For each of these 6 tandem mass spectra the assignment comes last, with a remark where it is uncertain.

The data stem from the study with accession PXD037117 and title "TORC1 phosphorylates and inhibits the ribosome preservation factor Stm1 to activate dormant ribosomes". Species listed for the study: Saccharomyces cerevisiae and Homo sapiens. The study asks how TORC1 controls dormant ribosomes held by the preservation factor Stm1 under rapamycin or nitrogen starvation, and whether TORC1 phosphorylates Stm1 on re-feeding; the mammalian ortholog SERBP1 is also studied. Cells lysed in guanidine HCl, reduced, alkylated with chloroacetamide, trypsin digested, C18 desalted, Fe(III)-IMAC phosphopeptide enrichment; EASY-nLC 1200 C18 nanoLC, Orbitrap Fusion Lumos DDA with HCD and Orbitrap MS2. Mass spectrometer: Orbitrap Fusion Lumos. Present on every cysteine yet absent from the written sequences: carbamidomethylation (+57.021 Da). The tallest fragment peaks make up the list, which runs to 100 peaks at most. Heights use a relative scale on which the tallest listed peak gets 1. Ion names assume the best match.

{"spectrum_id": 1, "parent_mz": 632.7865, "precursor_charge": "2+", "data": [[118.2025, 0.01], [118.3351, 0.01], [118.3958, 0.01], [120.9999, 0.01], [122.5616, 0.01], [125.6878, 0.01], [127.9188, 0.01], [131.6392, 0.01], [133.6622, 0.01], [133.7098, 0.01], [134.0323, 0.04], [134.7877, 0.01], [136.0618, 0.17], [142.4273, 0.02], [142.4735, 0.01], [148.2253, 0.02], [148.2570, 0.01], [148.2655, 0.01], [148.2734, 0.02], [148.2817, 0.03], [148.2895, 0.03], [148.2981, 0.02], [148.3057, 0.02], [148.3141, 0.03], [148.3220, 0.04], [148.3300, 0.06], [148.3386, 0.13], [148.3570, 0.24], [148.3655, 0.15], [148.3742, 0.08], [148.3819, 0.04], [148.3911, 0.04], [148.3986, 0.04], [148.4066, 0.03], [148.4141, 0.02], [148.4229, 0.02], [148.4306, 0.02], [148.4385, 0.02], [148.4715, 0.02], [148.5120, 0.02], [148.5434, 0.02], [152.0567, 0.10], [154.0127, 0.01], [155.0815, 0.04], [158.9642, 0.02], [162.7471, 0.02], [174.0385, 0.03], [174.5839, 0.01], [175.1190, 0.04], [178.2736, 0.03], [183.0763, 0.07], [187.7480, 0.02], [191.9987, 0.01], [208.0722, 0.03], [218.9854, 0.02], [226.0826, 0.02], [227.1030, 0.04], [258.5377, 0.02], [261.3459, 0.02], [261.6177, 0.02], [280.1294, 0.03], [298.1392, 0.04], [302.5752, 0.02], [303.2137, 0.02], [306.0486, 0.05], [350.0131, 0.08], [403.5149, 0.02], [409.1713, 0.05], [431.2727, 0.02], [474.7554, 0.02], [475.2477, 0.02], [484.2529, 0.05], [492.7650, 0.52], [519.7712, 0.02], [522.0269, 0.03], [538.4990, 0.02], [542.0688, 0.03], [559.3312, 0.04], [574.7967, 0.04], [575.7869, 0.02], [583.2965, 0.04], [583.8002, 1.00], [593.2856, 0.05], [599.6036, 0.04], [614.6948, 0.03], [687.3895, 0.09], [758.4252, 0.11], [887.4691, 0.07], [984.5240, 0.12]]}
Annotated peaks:
- y(1) +R, 175.1190
- y(2) +K, 303.2137
- y(3) +Q, 431.2727
- y(4) +Q, 559.3312
- y(5) +Q, 687.3895
- y(6) +A, 758.4252
- y(7) +E, 887.4691
- y(8) +P, 984.5240
- y(8)++, 492.7650
- y(8)-NH3++, 484.2529
- y(9)-NH3++, 519.7712
- b(2)-H3PO4, 183.0763
- b(3)-H3PO4, 280.1294
- b(4)-H3PO4, 409.1713
- prec-H3PO4++, 583.8002
- int(PE), 227.1030
- int(APE), 298.1392
Interpretation: (+42.01)-S(+79.97)APEAQQQKR
Est. probability: 99%
Alternative assignments: none found

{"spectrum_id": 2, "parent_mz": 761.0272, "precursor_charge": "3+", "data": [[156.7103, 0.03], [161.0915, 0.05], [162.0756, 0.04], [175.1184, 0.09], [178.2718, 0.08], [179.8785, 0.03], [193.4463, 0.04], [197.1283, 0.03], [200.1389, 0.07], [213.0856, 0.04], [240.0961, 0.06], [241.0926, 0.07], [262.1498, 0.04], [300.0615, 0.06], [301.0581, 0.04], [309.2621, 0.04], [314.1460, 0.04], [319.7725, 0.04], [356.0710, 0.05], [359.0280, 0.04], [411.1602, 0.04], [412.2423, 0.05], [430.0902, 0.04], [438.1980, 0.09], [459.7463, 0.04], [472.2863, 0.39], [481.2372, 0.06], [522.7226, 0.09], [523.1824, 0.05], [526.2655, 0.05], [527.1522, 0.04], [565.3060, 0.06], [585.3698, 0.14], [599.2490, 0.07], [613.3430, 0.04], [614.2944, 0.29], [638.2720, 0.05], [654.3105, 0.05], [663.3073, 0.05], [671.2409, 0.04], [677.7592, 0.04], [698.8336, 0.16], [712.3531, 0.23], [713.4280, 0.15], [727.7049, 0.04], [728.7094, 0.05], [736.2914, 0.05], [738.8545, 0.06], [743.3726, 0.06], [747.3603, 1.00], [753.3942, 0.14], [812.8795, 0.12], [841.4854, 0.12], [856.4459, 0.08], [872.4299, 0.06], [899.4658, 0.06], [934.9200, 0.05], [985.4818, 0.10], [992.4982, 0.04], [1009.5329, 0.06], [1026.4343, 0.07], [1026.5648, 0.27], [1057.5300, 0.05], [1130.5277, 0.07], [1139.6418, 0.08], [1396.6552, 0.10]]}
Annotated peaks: no assignments
Interpretation: unknown

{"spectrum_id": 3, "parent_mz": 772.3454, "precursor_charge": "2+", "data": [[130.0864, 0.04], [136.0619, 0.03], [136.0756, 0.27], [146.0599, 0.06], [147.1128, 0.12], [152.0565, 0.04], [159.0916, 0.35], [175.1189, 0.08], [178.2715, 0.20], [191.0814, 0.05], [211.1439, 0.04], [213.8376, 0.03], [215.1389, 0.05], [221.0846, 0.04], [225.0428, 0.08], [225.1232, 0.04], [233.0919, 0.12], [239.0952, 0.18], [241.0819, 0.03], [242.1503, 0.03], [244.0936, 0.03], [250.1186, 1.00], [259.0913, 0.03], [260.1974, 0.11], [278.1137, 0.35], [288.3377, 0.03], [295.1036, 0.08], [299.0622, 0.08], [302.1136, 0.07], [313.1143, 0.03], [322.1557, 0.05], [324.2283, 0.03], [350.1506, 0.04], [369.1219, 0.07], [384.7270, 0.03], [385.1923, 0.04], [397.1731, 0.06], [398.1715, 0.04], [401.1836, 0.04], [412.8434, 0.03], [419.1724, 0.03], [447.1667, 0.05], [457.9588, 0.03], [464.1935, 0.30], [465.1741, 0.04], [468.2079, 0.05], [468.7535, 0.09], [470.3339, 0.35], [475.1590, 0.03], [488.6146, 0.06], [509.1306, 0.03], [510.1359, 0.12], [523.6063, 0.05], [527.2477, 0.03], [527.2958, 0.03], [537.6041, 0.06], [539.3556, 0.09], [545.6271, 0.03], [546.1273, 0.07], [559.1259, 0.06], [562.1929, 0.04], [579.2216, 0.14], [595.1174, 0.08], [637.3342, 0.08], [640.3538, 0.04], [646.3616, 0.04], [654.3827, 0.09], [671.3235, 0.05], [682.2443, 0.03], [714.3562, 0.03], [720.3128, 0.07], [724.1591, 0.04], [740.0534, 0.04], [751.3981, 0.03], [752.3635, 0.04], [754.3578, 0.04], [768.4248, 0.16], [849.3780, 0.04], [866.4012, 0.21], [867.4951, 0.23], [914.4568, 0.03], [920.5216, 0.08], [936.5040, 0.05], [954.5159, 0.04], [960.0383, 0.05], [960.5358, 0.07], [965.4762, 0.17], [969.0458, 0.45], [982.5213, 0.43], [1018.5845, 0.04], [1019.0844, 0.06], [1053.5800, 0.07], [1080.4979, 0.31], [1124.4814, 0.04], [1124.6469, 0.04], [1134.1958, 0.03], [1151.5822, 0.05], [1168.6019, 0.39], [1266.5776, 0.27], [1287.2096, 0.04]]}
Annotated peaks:
- y(1) +K, 147.1128
- y(2) +I, 260.1974
- y(4) +PI, 470.3339
- y(5) +S(+79.97), 637.3342
- y(6) +D, 752.3635
- y(7) +N, 866.4012
- y(8) +V, 965.4762
- y(9) +D, 1080.4979
- y(10) +W, 1266.5776
- b(2) +NY, 278.1137
- b(3) +W, 464.1935
- b(4) +D, 579.2216
- y(1)-NH3, 130.0864
- y(5)-H3PO4, 539.3556
- y(6)-H3PO4, 654.3827
- y(7)-H3PO4, 768.4248
- y(7)-NH3, 849.3780
- y(8)-H3PO4, 867.4951
- y(9)-H3PO4, 982.5213
- y(10)-H3PO4, 1168.6019
- b(3)-NH3, 447.1667
- b(4)-NH3, 562.1929
- a(2), 250.1186
- int(PI), 211.1439
- int(WD), 302.1136
- int(YW-CO), 322.1557
- int(PII), 324.2283
- int(YW), 350.1506
- int(WDV), 401.1836
- int(YWD), 465.1741
- imm. Y, 136.0756
- imm. W, 159.0916
Interpretation: NYWDVNDS(+79.97)PIIK
Est. probability: 99%
Alternative assignments: none found

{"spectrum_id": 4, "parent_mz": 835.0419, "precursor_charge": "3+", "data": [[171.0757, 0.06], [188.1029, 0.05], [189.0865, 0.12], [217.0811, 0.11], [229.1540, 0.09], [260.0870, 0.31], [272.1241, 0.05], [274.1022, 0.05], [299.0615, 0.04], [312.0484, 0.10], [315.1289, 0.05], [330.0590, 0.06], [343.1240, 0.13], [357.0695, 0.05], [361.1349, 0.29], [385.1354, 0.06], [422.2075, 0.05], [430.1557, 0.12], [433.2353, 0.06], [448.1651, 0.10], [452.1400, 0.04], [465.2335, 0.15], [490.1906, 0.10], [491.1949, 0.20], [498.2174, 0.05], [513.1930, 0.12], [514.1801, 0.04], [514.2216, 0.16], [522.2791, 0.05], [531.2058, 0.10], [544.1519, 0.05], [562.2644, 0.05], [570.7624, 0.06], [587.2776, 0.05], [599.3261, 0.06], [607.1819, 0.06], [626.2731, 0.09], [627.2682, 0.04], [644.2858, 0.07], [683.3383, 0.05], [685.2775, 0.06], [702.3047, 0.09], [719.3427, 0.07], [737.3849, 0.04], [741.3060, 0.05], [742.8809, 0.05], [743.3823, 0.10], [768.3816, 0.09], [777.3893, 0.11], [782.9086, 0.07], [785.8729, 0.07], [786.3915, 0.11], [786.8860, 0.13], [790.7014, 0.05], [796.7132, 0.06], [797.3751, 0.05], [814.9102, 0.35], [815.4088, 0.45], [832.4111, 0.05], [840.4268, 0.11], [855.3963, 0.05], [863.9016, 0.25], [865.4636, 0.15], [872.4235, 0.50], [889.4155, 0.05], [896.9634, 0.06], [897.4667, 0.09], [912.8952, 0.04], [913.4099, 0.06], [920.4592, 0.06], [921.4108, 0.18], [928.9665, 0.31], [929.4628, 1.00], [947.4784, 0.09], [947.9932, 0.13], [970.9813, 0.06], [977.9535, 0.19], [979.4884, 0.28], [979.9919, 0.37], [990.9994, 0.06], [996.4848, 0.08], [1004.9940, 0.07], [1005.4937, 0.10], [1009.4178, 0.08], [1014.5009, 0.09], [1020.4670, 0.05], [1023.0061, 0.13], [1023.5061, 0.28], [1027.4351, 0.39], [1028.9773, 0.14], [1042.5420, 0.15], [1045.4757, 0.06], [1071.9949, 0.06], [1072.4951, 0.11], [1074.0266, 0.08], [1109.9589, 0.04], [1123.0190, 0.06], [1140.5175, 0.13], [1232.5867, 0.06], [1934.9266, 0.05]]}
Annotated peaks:
- y(3) +M(+15.99)QK, 422.2075
- y(8), 1027.4351
- y(8)++, 514.2216
- y(9) +I, 1140.5175
- y(9)++, 570.7624
- y(15)++, 863.9016
- y(17)++ +LD, 977.9535
- y(19)++ +ST, 1071.9949
- b(3) +SGD, 260.0870
- b(4) +T, 361.1349
- b(5) +S, 448.1651
- y(5)-H3PO4, 562.2644
- y(7)-H3PO4, 832.4111
- y(8)-H3PO4, 929.4628
- y(8)-H2O, 1009.4178
- y(8)-H3PO4++, 465.2335
- y(9)-H3PO4, 1042.5420
- y(13)-H3PO4++, 742.8809
- y(14)-H3PO4++, 786.3915
- y(15)-H3PO4++, 814.9102
- y(16)-H3PO4++, 872.4235
- y(16)-NH3++, 912.8952
- y(17)-H3PO4++, 928.9665
- y(18)-H3PO4++, 979.4884
- y(19)-H3PO4++, 1023.0061
- b(4)-H2O, 343.1240
- b(5)-H2O, 430.1557
- b(6)-H2O, 531.2058
- b(7)-H2O, 644.2858
- int(TS-H2O), 171.0757
- int(TS), 189.0865
- int(DT), 217.0811
- int(GDT), 274.1022
- y(14)-H3PO4++ iso1, 786.8860
- y(15)-H3PO4++ iso1, 815.4088
- y(16)-NH3++ iso1, 913.4099
- y(18)-H3PO4++ iso1, 979.9919
- y(19)-H3PO4++ iso1, 1023.5061
- y(19)++ iso1, 1072.4951
Interpretation: SGDTSTLDGSSQNIIPNRAS(+79.97)M(+15.99)QK
Est. probability: 99%
Alternative assignments: none found

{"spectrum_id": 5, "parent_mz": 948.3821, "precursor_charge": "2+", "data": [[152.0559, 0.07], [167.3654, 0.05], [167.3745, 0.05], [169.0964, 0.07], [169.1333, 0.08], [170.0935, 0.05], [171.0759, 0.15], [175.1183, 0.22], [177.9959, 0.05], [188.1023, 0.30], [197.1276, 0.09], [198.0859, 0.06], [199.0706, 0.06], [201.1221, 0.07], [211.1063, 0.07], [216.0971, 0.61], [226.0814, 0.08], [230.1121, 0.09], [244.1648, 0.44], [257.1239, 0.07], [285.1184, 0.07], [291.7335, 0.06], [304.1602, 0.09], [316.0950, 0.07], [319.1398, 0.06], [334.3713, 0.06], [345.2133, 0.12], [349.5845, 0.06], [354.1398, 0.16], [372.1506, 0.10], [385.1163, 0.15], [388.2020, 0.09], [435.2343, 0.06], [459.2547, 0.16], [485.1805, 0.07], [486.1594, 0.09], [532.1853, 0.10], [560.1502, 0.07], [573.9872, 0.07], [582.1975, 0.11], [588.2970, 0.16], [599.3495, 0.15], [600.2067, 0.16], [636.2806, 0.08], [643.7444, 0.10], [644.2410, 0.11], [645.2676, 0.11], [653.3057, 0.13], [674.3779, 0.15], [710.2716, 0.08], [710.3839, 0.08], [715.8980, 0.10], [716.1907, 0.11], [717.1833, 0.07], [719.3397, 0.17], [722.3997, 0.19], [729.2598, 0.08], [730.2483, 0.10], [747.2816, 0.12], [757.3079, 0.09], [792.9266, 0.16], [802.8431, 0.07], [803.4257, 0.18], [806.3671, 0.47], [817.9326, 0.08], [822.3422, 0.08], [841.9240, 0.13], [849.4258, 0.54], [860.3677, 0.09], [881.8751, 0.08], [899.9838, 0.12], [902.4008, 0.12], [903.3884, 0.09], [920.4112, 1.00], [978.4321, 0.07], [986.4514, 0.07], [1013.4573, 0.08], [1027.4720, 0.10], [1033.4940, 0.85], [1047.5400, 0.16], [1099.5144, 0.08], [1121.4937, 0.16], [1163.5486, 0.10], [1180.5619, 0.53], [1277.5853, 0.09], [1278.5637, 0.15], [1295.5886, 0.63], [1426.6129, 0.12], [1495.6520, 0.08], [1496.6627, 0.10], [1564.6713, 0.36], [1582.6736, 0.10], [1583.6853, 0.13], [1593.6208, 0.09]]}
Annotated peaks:
- y(2) +PK, 244.1648
- y(3) +T, 345.2133
- y(4) +N, 459.2547
- y(5) +E, 588.2970
- y(6) +M, 719.3397
- y(7) +S, 806.3671
- y(8) +N, 920.4112
- y(9) +L, 1033.4940
- y(10) +F, 1180.5619
- y(11) +D, 1295.5886
- b(2) +NT, 216.0971
- b(6), 716.1907
- y(8)-H2O, 902.4008
- y(8)-NH3, 903.3884
- y(11)-H2O, 1277.5853
- y(11)-NH3, 1278.5637
- y(13)-H2O, 1495.6520
- y(14)-H3PO4, 1582.6736
- b(2)-H2O, 198.0859
- b(2)-NH3, 199.0706
- b(3)-H3PO4, 285.1184
- b(4)-H3PO4, 372.1506
- a(2), 188.1023
- b(6) iso1, 717.1833
- y(13)-H2O iso1, 1496.6627
- y(14)-H3PO4 iso1, 1583.6853
Interpretation: NTS(+79.97)SMDFLNSMENTPK
Est. probability: 50%
Alternative assignments: NTSS(+79.97)MDFLNSMENTPK (confidence 50%)
Positional isomers that this scan does not fully resolve.

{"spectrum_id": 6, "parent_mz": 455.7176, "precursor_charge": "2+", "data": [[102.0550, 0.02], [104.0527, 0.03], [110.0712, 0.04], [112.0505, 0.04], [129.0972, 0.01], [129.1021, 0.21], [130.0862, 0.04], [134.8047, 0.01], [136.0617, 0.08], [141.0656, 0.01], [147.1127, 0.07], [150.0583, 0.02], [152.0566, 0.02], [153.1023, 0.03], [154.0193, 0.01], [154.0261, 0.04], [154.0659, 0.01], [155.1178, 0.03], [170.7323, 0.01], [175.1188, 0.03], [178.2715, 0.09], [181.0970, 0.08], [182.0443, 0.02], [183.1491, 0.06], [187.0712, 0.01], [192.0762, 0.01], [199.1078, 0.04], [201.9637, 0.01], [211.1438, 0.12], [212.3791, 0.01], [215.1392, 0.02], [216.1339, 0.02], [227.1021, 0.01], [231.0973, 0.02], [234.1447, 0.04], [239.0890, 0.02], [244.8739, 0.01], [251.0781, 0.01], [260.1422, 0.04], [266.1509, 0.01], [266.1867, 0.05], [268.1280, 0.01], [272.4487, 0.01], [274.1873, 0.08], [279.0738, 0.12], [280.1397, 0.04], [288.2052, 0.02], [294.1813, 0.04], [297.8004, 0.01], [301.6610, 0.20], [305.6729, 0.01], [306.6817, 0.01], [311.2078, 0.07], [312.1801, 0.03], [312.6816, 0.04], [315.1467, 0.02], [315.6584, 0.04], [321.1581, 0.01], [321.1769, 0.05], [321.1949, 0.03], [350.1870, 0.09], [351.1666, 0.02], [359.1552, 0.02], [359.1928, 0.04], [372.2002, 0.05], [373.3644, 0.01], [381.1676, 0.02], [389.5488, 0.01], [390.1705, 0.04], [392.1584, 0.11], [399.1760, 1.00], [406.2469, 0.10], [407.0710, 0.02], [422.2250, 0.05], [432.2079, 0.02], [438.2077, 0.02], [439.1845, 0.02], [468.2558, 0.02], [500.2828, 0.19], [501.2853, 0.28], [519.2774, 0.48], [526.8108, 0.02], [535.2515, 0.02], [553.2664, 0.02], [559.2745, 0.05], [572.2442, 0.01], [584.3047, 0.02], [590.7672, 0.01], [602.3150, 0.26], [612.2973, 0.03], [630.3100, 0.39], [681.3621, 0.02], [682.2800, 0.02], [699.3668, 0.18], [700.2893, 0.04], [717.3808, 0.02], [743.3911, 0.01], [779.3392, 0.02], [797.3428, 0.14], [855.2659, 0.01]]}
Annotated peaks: no assignments
Interpretation: none found